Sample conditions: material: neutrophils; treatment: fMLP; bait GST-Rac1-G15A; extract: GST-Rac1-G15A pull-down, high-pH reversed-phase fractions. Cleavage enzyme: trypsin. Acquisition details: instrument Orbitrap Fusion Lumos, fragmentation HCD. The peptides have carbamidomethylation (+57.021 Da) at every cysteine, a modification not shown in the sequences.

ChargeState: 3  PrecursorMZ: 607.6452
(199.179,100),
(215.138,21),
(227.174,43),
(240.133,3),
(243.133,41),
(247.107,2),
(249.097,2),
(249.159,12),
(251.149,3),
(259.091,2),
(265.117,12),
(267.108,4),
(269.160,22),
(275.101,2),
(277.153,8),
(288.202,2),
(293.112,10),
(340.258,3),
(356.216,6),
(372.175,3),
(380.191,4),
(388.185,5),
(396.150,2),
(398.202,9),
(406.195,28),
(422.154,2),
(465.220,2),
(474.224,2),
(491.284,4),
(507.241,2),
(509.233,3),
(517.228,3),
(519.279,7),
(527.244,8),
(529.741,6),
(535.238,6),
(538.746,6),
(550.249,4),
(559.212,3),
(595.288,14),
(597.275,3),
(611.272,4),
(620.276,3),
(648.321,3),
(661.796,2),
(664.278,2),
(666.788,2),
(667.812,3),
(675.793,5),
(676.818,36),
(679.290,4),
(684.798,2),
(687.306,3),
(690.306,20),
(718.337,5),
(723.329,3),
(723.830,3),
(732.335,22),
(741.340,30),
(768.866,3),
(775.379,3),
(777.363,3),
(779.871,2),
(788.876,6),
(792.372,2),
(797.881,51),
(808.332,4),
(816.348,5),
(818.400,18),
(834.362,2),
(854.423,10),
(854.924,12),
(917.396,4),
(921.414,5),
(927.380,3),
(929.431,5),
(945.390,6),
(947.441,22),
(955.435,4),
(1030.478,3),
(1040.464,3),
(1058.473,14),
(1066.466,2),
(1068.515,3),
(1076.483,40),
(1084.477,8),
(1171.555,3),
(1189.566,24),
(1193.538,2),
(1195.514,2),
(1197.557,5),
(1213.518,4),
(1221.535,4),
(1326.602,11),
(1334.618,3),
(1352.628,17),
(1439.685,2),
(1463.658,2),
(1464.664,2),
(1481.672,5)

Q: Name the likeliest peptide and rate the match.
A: LLLEYLEEKYEEHL
Confidence in the match: very high

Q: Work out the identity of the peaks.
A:
- a2, 199.179
- y12 2+, 797.881
- b2, 227.174
- LE internal, 243.133
- y8, 1076.483
- y10 2+, 676.818
- y11 2+, 741.340
- LEY internal, 406.195
- y9, 1189.566
- y7, 947.441
- y11-H2O 2+, 732.335
- y2, 269.160
- LE-CO internal, 215.138
- y5, 690.306
- y6, 818.400
- y10, 1352.628
- y8-H2O, 1058.473
- y9 2+, 595.288
- YL-CO internal, 249.159
- y13 2+ M+1, 854.924
- EY-CO internal, 265.117
- EY internal, 293.112
- y13 2+, 854.423
- y3, 398.202
- YL internal, 277.153
- y4, 527.244
- LLEY internal, 519.279
- y8-H2O 2+, 529.741
- y12-H2O 2+, 788.876
- LLE internal, 356.216
- EYLE internal, 535.238
- y8 2+, 538.746
- y11, 1481.672
- y7-H2O, 929.431
- LEY-H2O internal, 388.185
- y3-H2O, 380.191
- EEKY internal, 550.249
- EH internal, 267.108
- y10-H2O 2+, 667.812
- LEE internal, 372.175
- y10-H2O, 1334.618
- YEEH internal, 559.212
- y9-H2O, 1171.555
- y2-H2O, 251.149
- b3, 340.258
- y4-H2O, 509.233
- y11-H2O M+1, 1464.664
- EEH internal, 396.150
- EH-H2O internal, 249.097
- EY-H2O internal, 275.101
- y11-H2O, 1463.658
- EE internal, 259.091
- y7 2+, 474.224
- y7-H2O 2+, 465.220
- YEE internal, 422.154

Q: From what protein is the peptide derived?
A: Glutathione S-transferase class-mu 26 kDa isozyme (P08515, Schistosoma japonicum), residues 19 to 32.

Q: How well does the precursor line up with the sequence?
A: Theoretical m/z 607.6487; mass error -5.8 ppm.

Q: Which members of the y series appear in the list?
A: y2, y3, y4, y5, y6, y7, y8, y9, y10, y11, y12 and y13.